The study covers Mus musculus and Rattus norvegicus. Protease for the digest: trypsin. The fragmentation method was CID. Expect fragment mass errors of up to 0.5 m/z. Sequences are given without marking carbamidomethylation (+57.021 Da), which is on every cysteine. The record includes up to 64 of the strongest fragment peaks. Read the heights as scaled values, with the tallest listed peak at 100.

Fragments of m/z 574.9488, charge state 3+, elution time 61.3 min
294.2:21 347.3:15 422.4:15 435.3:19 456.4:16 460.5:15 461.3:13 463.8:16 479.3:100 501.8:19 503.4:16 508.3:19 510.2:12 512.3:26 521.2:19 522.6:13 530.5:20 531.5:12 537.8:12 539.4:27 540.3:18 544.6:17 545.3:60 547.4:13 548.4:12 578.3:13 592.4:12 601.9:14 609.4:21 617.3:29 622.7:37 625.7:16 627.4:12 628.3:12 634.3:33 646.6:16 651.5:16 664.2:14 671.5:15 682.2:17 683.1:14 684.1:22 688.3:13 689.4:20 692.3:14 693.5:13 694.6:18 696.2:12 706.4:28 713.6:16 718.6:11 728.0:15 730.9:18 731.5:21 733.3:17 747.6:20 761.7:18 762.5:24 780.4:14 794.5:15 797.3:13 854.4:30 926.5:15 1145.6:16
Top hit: FGNAMLYGYQVGQFK
Posterior probability: 0.99
Alternatives: none
PTMs: none
Chemical formula: C81H115N19O21S
Theoretical neutral mass: 1721.8236 Da
Intensity explained: 40%
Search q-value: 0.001
Species: Mus musculus
Neutral mass: 1721.825 Da
Order not fixed by the main ion series: F1-M5, F14-K15
Assignments: y2 (294.2), y7(2+) (435.3), y8(2+) (463.8), y4 (479.3), b5 (521.2), y9(2+) (545.3), y5 (578.3), y10(2+) (601.9), b6-NH3 (617.3), b11(2+) (622.7), b6 (634.3), b12(2+) (651.5), y6-H2O (688.3), y6-NH3 (689.4), y6 (706.4), b7 (797.3), b8 (854.4), y8 (926.5)